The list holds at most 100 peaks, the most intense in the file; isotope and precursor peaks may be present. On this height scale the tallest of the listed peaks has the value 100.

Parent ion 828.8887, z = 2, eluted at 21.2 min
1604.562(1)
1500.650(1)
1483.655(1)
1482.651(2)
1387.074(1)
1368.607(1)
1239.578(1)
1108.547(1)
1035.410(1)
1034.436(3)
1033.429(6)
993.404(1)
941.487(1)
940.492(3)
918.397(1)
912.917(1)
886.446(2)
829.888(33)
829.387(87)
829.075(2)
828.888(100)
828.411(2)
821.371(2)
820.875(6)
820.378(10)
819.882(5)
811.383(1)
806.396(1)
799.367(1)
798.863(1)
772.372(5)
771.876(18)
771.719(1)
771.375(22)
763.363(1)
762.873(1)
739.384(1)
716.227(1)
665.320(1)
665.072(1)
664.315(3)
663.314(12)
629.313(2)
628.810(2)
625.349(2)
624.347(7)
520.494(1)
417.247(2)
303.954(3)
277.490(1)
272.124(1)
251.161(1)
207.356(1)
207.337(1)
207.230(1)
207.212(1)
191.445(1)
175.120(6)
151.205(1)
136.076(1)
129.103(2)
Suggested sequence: DGVEMTREDSYKAR, probable
Elemental formula: C67H109N21O26S | Precursor mass error: +3.3 ppm | Bonds covered: 6 of 13 | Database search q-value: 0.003 | Species: Mus musculus | Measured neutral mass: 1655.763 Da
Peak labels: 175.120 is y1, 624.347 is y5, 739.384 is y6, 628.810 is y10 2+, 771.375 is y13 2+, 272.124 is b3, 918.397 is b8, 1033.429 is b9, 1482.651 is b13, 1108.547 is y9-NH3, 1239.578 is y10-NH3, 1368.607 is y11-NH3, 762.873 is y13-NH3 2+, 819.882 is precursor-H2O 2+, 820.378 is precursor-NH3 2+, 828.888 is precursor 2+, 136.076 is Y immonium, 625.349 is y5 isotope, 629.313 is y10 2+ isotope, 771.876 is y13 2+ isotope, 772.372 is y13 2+ 2nd isotope, 820.875 is precursor-NH3 2+ isotope, 821.371 is precursor-NH3 2+ 2nd isotope, 829.387 is precursor 2+ isotope, 829.888 is precursor 2+ 2nd isotope, 1034.436 is b9 isotope, 1483.655 is b13 isotope

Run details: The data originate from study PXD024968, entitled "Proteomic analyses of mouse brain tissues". Organism of origin: Mus musculus. The enzyme used for digestion was trypsin. Acquisition: HCD on Q Exactive HF.